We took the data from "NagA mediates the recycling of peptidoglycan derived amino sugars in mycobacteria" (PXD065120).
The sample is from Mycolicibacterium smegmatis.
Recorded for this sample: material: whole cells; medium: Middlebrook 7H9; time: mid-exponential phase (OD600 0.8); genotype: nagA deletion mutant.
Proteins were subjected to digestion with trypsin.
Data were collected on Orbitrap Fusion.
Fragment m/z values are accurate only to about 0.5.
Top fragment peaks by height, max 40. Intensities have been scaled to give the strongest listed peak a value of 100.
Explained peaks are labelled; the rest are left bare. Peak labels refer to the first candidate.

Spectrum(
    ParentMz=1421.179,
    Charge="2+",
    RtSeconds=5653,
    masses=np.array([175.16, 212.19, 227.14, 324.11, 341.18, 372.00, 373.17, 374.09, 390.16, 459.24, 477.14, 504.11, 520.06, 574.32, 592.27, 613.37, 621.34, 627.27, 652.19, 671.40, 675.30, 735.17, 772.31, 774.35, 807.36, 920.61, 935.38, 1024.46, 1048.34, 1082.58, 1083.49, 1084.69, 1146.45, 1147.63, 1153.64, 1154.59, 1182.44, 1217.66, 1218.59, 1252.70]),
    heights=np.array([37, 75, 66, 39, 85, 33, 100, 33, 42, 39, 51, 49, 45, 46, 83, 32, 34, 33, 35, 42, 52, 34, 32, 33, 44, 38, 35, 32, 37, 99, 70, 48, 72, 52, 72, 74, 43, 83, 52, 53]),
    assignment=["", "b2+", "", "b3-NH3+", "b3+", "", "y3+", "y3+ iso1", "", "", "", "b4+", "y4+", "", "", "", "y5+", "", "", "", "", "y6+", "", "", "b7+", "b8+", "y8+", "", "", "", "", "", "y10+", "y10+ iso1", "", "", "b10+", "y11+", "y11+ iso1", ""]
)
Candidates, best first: {"NPEYSDTLYVTELVAPNTVNTM[+15.9949]PEK": "99%"}
Molecular formula: C124H193N29O45S | Monoisotopic mass: 2840.3426 Da | Explained intensity: 44% | Bonds covered: 13 of 24 | Protein: Transaldolase (tal, A0QWX9) | Location: 275-299 | Protein's organism: Mycolicibacterium smegmatis | Order not shown by the fragments: N1-P2, S5-T7, Y9-V10, T11-V14, P16-N17, T18-V19, P23-K25